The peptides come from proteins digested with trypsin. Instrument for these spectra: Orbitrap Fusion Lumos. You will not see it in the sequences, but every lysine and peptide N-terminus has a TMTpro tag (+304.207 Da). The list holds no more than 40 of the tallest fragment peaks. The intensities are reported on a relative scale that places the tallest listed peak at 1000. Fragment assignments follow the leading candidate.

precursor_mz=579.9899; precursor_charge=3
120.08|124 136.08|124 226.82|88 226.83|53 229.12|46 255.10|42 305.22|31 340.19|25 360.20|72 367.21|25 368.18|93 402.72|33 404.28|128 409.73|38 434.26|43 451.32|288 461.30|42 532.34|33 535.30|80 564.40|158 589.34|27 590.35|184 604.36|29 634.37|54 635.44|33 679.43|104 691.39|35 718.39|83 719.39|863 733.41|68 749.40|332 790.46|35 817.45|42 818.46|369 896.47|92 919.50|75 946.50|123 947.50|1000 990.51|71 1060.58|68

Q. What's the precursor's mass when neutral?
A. It comes to 1736.948 Da, via (m/z − 1.00728) × 3.

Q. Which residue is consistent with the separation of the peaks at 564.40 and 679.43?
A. The two peaks differ by 115.03; this matches aspartate (D), residue mass 115.03.

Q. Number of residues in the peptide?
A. It has 9 residues.

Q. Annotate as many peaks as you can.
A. b4 (749.40), y1 (451.32), y2 (564.40), imm Y (136.08), imm F (120.08), y3 (679.43), b5 (896.47), b2 (535.30), b3 (634.37), b1 (434.26), tag ion (305.22)

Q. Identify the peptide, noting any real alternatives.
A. ETVDFYDLK 0.99

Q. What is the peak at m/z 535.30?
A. m/z 535.30 = b2; the first 2 residues (ET), charge 1+.

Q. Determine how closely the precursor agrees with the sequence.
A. That is an error of -0.2 ppm, since the calculated m/z is 579.9900.

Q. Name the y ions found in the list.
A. y1, y2 and y3.

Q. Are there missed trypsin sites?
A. Zero.